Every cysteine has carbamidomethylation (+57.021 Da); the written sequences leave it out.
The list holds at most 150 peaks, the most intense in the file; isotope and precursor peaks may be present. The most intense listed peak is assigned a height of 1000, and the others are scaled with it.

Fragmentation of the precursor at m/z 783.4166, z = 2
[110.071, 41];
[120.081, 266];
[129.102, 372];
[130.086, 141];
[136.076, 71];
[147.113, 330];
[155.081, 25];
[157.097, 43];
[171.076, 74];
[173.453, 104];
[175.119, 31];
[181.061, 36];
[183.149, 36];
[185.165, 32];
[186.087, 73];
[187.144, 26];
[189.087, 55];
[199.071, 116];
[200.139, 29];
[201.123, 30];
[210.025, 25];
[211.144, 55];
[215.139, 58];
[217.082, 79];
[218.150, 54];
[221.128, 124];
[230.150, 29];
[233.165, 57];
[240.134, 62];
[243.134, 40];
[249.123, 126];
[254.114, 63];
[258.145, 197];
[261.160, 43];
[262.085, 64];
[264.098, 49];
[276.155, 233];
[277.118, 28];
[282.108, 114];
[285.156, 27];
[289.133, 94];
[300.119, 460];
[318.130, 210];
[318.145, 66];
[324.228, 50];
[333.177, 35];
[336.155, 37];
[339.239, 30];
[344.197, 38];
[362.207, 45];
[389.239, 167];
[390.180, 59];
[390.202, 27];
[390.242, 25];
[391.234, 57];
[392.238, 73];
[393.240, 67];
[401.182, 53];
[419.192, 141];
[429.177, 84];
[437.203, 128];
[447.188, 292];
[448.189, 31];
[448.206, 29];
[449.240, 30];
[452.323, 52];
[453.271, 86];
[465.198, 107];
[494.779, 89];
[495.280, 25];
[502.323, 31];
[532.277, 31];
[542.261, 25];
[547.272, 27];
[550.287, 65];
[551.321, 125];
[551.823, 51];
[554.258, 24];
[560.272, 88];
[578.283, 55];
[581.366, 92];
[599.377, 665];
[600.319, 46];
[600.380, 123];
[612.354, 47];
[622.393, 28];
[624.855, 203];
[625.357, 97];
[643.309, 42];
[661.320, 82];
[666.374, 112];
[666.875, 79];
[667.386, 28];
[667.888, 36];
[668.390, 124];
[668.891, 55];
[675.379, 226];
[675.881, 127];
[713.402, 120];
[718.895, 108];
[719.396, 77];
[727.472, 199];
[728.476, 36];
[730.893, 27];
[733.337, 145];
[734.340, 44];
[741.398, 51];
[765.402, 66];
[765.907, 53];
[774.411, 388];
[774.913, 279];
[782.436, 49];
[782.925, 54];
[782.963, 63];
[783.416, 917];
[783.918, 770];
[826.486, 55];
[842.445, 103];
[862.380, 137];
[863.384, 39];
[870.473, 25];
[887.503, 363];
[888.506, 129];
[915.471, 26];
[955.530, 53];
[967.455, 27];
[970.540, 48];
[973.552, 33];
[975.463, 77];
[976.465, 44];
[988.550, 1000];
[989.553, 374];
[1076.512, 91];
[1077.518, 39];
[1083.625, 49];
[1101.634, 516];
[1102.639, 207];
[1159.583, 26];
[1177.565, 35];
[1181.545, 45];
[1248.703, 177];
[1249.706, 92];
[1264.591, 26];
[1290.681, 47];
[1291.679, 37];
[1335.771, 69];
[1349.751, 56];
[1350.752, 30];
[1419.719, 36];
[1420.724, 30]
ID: ESTFLTCKPLLEK
How sure: 0.99
Error: +1.0 ppm | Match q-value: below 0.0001 | Protein: Oxidoreductase (SMUL_0968, A0AA86DZ10) | Neutral mass: 1564.819 Da | Residues whose order the peaks leave open: none
Matched peaks: {"120.081": "imm. F", "129.102": "y1-H2O", "130.086": "y1-NH3", "147.113": "y1", "183.149": "int(PL-CO)", "187.144": "int(LT-CO)", "189.087": "a2", "199.071": "b2-H2O", "211.144": "int(PL)", "215.139": "int(LT)", "217.082": "b2", "221.128": "int(TF-CO)", "233.165": "int(FL-CO)", "243.134": "int(LE)", "249.123": "int(TF)", "258.145": "y2-H2O", "261.160": "int(FL)", "262.085": "int(TC)", "276.155": "y2", "289.133": "int(CK)", "300.119": "b3-H2O", "318.130": "b3", "318.145": "int(STF-H2O)", "324.228": "int(PLL)", "336.155": "int(STF)", "339.239": "int(KPL)", "344.197": "int(TFL-H2O)", "362.207": "int(TFL)", "389.239": "y3", "390.180": "int(TCK)", "390.242": "y3 isotope", "437.203": "a4", "447.188": "b4-H2O", "448.189": "b4-H2O isotope", "449.240": "int(STFL)", "452.323": "int(KPLL)", "453.271": "int(PLLE)", "465.198": "b4", "494.779": "y8 2+", "495.280": "y8 2+ isotope", "502.323": "y4", "550.287": "a5", "551.321": "y9 2+", "551.823": "y9 2+ isotope", "560.272": "b5-H2O", "578.283": "b5", "581.366": "y5-H2O", "599.377": "y5", "600.380": "y5 isotope", "624.855": "y10 2+", "625.357": "y10 2+ isotope", "661.320": "b6-H2O", "666.374": "y11-H2O 2+", "666.875": "y11-H2O 2+ isotope", "675.379": "y11 2+", "675.881": "y11 2+ isotope", "718.895": "y12 2+", "719.396": "y12 2+ isotope", "727.472": "y6", "728.476": "y6 isotope", "774.411": "parent-H2O 2+", "774.913": "parent-H2O 2+ isotope", "783.416": "parent 2+", "783.918": "parent 2+ isotope", "870.473": "y7-NH3", "887.503": "y7", "888.506": "y7 isotope", "967.455": "b8", "970.540": "y8-H2O", "988.550": "y8", "989.553": "y8 isotope", "1083.625": "y9-H2O", "1101.634": "y9", "1102.639": "y9 isotope", "1159.583": "b10-H2O", "1248.703": "y10", "1249.706": "y10 isotope", "1290.681": "b11", "1291.679": "b11 isotope", "1349.751": "y11", "1350.752": "y11 isotope", "1419.719": "b12", "1420.724": "b12 isotope"}

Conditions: Organisms in this study: Sulfurospirillum multivorans and Sulfurospirillum cavolei NBRC 109482. Sample conditions: material: cells; extract: crude extract, short SDS gel cleanup. The protein sample was treated with trypsin for digestion. Which instrument and fragmentation? Orbitrap Fusion and HCD.